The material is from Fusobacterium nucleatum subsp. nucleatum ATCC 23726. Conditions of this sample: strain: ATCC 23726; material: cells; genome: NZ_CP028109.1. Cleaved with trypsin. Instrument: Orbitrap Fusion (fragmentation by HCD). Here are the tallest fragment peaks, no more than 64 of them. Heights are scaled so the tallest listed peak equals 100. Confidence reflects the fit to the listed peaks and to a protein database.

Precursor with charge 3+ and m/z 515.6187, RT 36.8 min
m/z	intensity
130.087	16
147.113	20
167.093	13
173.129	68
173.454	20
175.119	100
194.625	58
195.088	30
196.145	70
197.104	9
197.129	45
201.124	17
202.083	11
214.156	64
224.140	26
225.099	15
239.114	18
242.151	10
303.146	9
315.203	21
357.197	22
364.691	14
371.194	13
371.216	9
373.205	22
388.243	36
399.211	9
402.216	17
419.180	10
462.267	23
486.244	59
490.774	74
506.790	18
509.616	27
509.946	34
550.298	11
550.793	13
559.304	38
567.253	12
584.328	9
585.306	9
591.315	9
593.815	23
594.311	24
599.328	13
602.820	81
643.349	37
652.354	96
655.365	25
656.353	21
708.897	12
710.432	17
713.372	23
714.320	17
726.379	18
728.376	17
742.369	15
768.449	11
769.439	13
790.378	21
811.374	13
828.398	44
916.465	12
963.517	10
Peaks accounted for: y1 +R (175.119); y3 +GR (388.243); y3++ (194.625); y8++ (462.267); y9++ +G (490.774); y10++ +H (559.304); y11++ +S (602.820); y11+++ (402.216); y12++ +V (652.354); y13++ +I (708.897); b2 +QI (242.151); y3-NH3 (371.216); y4-NH3 (486.244); y5-NH3 (585.306); y6-NH3 (656.353); y7-NH3 (769.439); y9-NH3 (963.517); y10-NH3++ (550.793); y11-H2O++ (593.815); y11-NH3++ (594.311); y12-H2O++ (643.349); b2-H2O (224.140); b7-NH3 (742.369); b7-H2O++ (371.194); a2 (214.156); precursor-H2O+++ (509.616); precursor-NH3+++ (509.946); int. HG-CO (167.093); int. HG (195.088); int. SH-CO (197.104); int. SH (225.099); int. SHGH (419.180)
Proposed peptides:
1. QIVSHGHIAVN[+0.9840]GRR [very high, 99%]
Modified residues: deamidation on N11
Chemical formula: C65H109N25O19
Precursor mass error: +0.7 ppm
Cleavages seen: 8 of 13
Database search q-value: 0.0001
Organism: Fusobacterium nucleatum
Precursor neutral mass: 1543.834 Da
Order not fixed by the main ion series: H7-N11, G12-R13